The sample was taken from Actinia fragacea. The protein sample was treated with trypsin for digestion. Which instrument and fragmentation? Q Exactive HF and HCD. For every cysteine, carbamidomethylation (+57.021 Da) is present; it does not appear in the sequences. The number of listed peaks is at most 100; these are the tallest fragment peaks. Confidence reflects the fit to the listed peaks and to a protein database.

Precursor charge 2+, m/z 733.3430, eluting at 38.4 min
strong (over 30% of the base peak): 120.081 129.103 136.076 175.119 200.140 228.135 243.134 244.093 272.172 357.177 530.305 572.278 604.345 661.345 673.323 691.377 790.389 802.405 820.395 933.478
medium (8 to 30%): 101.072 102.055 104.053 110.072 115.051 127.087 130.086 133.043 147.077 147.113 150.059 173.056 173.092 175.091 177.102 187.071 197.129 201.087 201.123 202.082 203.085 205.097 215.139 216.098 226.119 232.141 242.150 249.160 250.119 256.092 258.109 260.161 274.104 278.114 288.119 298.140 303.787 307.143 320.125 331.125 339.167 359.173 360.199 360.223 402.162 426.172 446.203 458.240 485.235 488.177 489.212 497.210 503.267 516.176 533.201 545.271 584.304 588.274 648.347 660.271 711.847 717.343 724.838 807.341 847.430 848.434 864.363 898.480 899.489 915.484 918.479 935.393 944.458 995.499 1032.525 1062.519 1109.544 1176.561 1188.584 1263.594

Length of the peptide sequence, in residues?
14 amino acid residues.

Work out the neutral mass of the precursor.
That works out to 1464.671 Da: (m/z − 1.00728) × 2.

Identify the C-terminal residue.
Arginine (R)

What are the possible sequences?
MASNELFTPAGGDR
Posterior probability: 99%

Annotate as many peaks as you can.
175.119  y1+ +R
572.278  y6+
673.323  y7+ +T
820.395  y8+ +F
933.478  y9+ +L
1062.519  y10+ +E
1176.561  y11+ +N
1263.594  y12+ +S
203.085  b2+ +MA
533.201  b5+ +SNE
458.240  y9-H2O++
516.176  b5-NH3+
175.091  a2+
226.119  int. PAG
331.125  int. SNE
339.167  int. NEL-H2O
357.177  int. NEL
402.162  int. ASNE
102.055  Imm-E
104.053  Imm-M
120.081  Imm-F

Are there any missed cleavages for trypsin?
No, none.

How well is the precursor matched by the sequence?
Compared with the calculated m/z (733.3406), the error amounts to +3.2 ppm.

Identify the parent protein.
Coadhesin-like (LOC116298718, A0A6P8I726, Actinia tenebrosa), residues 318 to 331.